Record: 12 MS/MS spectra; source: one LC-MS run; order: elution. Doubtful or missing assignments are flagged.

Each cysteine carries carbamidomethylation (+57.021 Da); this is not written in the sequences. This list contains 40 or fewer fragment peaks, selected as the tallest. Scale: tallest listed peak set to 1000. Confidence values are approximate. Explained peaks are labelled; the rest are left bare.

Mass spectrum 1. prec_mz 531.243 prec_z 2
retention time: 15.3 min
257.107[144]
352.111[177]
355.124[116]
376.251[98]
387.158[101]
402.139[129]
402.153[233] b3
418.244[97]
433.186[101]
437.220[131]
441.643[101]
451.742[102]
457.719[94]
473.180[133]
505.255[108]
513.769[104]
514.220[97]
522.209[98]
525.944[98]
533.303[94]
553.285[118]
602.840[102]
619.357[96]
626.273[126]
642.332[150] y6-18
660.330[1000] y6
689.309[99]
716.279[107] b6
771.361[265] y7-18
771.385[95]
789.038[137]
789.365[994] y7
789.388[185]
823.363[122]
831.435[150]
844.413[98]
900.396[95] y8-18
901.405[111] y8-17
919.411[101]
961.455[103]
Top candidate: [+42.0106]-TEEENAAQK (90%)
Mods: acetylation on the N-terminus | Chemical formula: C42H68N12O20 | Intensity explained: 45% | Backbone bonds with an ion: 3 of 8 | Protein's organism: Candidatus Lokiarchaeum

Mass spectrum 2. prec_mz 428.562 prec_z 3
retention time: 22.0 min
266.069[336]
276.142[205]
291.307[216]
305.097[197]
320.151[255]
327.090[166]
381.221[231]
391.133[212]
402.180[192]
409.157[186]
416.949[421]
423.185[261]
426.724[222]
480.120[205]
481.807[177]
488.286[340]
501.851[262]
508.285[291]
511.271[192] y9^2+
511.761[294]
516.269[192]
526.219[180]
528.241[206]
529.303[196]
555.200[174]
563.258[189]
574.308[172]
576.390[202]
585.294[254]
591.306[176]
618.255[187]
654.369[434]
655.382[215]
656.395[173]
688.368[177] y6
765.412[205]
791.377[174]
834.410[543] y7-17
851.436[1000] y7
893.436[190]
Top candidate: VYGIYNNQGKK (90%)
Mods: none | Chemical formula: C58H90N16O17 | Intensity explained: 19% | Backbone bonds with an ion: 3 of 10 | Protein's organism: Candidatus Lokiarchaeum

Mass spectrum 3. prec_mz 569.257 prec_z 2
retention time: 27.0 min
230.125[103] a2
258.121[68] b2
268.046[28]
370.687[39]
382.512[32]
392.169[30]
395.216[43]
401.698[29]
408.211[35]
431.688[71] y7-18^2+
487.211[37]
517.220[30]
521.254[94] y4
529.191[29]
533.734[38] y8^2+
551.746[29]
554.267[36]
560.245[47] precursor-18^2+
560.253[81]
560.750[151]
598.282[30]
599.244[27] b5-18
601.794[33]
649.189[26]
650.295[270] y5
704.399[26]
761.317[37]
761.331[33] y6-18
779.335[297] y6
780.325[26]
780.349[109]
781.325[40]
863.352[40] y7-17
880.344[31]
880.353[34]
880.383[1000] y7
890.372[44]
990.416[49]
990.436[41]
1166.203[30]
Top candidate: AWTEENMTR (99%)
Mods: none | Chemical formula: C47H72N14O17S | Intensity explained: 64% | Backbone bonds with an ion: 5 of 8 | Protein's organism: Candidatus Lokiarchaeum

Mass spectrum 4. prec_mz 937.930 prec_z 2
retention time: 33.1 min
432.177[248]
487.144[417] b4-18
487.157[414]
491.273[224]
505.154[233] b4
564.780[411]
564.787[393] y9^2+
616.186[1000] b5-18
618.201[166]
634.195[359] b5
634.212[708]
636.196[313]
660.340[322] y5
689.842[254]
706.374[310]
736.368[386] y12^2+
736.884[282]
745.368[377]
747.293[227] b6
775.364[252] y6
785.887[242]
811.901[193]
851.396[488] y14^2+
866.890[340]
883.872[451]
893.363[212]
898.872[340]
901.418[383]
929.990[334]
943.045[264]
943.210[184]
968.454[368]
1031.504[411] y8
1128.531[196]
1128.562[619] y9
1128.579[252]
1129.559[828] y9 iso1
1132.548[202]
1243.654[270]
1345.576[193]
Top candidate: [+42.0106]-MDDTEIPQKDEQEVR (99%)
Mods: acetylation on the N-terminus | Chemical formula: C76H123N21O32S | Intensity explained: 42% | Backbone bonds with an ion: 8 of 14 | Protein's organism: Candidatus Lokiarchaeum

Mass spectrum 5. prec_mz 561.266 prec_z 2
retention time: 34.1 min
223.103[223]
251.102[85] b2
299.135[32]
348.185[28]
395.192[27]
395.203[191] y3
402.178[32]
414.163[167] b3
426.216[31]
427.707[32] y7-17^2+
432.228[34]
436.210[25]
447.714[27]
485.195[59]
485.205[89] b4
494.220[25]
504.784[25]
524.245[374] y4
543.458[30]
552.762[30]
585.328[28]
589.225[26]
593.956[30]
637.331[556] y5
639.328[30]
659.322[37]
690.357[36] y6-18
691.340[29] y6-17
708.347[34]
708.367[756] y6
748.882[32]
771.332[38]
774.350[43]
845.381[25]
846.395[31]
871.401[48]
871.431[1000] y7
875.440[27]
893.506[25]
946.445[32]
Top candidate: SYYAIEGYR (99%)
Mods: none | Chemical formula: C52H72N12O16 | Intensity explained: 75% | Backbone bonds with an ion: 5 of 8 | Protein's organism: Candidatus Lokiarchaeum

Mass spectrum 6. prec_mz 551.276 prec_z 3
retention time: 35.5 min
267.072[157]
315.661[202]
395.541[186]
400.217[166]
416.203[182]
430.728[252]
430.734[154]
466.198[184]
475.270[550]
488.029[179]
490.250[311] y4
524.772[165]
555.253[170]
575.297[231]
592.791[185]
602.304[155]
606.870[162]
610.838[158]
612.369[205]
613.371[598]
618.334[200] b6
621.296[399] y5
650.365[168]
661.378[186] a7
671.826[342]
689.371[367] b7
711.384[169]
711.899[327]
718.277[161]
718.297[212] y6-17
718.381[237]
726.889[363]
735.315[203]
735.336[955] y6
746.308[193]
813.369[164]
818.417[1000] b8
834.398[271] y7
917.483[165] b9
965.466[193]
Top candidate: GGIRYAAEVNMDEVK (90%)
Mods: none | Chemical formula: C70H114N20O24S | Intensity explained: 38% | Backbone bonds with an ion: 6 of 14 | Protein's organism: Candidatus Lokiarchaeum

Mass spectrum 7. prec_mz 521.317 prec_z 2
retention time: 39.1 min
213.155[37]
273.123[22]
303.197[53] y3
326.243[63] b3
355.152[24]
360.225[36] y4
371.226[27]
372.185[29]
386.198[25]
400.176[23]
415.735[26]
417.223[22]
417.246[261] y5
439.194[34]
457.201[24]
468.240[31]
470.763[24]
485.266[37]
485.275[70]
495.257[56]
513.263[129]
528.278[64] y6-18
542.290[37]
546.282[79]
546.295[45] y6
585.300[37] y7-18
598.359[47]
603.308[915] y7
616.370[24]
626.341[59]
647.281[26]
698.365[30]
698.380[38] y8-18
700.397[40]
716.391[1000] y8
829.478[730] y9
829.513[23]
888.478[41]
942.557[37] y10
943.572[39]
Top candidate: VLILGEGGVGK (99%)
Mods: none | Chemical formula: C47H84N12O14 | Intensity explained: 75% | Backbone bonds with an ion: 8 of 10 | Protein's organism: Candidatus Lokiarchaeum

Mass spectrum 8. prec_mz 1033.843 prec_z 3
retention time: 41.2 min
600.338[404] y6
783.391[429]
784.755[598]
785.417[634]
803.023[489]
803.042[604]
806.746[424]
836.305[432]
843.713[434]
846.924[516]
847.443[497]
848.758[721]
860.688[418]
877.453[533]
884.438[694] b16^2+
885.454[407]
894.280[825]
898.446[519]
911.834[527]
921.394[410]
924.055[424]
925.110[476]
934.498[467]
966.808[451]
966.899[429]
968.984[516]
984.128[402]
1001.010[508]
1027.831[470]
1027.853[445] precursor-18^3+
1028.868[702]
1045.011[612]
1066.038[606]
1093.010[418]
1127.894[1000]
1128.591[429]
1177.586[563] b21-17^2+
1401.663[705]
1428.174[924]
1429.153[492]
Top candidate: GKLPTQDRETVDLNAEVFDNQEPAGEVK (60%); else something unlisted (40%)

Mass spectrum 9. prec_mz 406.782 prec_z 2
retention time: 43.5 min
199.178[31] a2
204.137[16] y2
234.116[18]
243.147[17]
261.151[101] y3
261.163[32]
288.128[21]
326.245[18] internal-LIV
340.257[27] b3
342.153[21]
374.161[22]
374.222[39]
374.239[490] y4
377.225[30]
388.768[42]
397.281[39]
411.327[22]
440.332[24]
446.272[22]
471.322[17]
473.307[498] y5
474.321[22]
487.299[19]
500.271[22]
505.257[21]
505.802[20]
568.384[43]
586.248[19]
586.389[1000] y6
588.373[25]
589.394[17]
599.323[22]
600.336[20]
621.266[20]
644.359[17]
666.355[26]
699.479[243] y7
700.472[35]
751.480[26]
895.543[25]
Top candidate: LLIVIGGK (99%)
Mods: none | Chemical formula: C39H73N9O9 | Intensity explained: 76% | Backbone bonds with an ion: 6 of 7 | Protein's organism: Candidatus Lokiarchaeum

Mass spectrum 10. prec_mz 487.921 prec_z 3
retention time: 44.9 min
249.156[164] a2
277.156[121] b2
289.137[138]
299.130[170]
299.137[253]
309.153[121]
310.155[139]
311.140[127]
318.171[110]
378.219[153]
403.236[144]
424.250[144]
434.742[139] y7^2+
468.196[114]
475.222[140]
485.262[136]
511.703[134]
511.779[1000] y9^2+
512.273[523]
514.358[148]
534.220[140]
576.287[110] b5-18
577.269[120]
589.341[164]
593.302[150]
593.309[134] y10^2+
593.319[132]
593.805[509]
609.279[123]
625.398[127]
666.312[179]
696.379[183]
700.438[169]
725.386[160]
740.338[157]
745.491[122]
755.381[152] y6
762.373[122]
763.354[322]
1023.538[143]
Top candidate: LYYPGIHGDWIK (90%)
Mods: none | Chemical formula: C72H100N16O17 | Intensity explained: 24% | Backbone bonds with an ion: 4 of 11 | Protein's organism: Candidatus Lokiarchaeum

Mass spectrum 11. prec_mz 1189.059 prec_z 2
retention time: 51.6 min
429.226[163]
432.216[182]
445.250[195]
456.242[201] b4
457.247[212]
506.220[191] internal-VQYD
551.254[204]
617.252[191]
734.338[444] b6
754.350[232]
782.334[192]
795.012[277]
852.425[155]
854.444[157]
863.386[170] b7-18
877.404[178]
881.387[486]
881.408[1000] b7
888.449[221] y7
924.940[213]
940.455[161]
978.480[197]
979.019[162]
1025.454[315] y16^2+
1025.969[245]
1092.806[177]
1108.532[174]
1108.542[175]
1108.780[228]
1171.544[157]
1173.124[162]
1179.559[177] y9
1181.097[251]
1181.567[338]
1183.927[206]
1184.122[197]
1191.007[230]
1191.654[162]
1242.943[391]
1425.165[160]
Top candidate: VEVQYDFPGYQYEIEEVNR (90%)
Mods: none | Chemical formula: C108H153N25O36 | Intensity explained: 29% | Backbone bonds with an ion: 6 of 18 | Protein's organism: Candidatus Lokiarchaeum

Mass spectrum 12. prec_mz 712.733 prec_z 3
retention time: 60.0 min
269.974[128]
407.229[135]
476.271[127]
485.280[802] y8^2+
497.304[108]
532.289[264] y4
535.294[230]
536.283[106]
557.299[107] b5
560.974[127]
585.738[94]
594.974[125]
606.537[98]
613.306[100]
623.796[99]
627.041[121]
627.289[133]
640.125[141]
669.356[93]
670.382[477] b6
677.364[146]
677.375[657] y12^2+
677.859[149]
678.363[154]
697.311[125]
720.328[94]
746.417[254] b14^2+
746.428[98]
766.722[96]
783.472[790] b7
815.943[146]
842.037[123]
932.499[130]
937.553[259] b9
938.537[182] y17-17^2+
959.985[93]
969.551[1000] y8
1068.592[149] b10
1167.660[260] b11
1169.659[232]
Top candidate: SRELAIIPGMVPNLIYPPR (90%)
Mods: none | Chemical formula: C98H162N26O25S | Intensity explained: 59% | Backbone bonds with an ion: 8 of 18 | Protein's organism: Candidatus Lokiarchaeum

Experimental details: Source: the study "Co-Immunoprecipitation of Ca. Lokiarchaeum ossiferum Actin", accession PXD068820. Derived from Candidatus Lokiarchaeum ossiferum. Digestion: trypsin. Mass spectrometer: timsTOF HT.